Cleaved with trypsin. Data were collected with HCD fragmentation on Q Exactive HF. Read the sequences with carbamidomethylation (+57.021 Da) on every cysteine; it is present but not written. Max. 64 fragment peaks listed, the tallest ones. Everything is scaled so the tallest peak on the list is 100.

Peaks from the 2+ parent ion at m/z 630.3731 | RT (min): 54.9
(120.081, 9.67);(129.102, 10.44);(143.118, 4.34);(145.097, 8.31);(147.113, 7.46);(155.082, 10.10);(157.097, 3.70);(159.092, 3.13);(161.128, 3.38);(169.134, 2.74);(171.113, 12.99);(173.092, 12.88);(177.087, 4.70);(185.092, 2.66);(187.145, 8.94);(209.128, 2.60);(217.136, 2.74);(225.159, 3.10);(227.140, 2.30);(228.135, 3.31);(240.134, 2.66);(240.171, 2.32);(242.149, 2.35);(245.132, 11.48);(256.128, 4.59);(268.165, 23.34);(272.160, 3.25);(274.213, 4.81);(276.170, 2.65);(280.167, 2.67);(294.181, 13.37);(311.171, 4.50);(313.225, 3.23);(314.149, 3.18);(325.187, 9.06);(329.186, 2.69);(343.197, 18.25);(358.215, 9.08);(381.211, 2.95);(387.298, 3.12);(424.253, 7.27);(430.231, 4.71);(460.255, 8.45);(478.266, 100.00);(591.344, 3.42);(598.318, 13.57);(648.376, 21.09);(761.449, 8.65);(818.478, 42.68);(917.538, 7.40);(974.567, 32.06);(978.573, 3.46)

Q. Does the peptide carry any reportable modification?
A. No.

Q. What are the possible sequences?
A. ATIGVGLGLPSFK 99%

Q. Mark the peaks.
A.
478.266  y4
818.478  y8
974.567  y10
268.165  b3-H2O
648.376  y6
343.197  b4
294.181  y2
171.113  internal IG
173.092  b2
129.102  y1-H2O
155.082  b2-H2O
120.081  immonium F
325.187  b4-H2O
761.449  y7
460.255  y4-H2O
145.097  a2
147.113  y1
917.538  y9
424.253  b5-H2O
143.118  internal IG-CO
157.097  internal GV
591.344  y5
228.135  internal GLG
272.160  internal TIG
381.211  y3
185.092  internal PS
276.170  y2-H2O